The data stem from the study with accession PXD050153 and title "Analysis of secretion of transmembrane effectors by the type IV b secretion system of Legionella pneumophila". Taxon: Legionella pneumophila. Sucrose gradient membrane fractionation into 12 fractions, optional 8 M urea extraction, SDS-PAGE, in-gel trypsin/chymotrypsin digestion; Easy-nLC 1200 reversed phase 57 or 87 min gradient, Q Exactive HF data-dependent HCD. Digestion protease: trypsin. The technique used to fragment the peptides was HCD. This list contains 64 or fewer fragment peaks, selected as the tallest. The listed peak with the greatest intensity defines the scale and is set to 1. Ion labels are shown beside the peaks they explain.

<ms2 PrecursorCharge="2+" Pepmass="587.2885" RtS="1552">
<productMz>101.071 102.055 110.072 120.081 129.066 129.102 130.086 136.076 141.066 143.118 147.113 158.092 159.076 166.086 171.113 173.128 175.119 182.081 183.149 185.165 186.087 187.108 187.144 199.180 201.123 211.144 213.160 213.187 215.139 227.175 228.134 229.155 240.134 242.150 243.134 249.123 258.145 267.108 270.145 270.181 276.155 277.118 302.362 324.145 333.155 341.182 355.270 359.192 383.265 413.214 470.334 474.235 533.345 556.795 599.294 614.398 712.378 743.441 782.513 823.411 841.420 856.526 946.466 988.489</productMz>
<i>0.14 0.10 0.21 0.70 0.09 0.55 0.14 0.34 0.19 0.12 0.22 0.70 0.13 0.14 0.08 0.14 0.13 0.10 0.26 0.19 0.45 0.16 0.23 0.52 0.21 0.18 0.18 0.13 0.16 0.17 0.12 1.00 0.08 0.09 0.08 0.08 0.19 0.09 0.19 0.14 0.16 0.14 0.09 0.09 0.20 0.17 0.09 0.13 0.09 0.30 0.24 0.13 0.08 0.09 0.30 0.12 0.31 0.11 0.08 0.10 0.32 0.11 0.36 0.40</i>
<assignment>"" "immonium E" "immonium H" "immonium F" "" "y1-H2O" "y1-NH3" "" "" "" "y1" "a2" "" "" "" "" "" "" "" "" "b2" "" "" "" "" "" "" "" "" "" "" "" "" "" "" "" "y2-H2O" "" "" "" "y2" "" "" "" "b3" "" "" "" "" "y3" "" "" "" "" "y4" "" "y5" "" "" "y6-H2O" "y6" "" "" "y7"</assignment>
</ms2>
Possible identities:
  NAFEIWHEK (0.99)
Modifications: none
Precursor error: +0.8 ppm
Intensity explained: 40%
Cleavages seen: 7 of 8
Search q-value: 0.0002
Precursor neutral mass: 1172.562 Da
Residues whose order the peaks leave open: N1-A2